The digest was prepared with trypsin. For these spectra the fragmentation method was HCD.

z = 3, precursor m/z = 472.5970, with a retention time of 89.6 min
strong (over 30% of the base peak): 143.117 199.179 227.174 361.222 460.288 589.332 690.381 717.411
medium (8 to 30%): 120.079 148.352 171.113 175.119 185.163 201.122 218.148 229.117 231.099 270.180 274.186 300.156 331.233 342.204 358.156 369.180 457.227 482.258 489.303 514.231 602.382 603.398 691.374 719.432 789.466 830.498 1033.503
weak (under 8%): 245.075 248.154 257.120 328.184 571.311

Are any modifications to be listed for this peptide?
None to report.

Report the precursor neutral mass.
1414.769 Da, the result of (m/z minus 1.00728) times 3.

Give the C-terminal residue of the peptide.
Arginine, R.

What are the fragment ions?
175.119,y1 +R
274.186,y2 +V
361.222,y3 +S
460.288,y4 +V
589.332,y5 +E
690.381,y6 +T
1033.503,y9 +DEV
171.113,b2 +GI
270.180,b3 +V
571.311,y5-H2O
143.117,a2
328.184,internal-VLD
457.227,internal-VLDE

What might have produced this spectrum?
  GIVLDEVTEVSVR | high, 99%

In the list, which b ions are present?
b2 and b3.

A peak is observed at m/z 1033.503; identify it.
The peak at m/z 1033.503 is the ion y9, which here means the last 9 residues (DEVTEVSVR), charge 1+.

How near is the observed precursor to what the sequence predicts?
Calculated m/z: 472.5962; error: +1.7 ppm.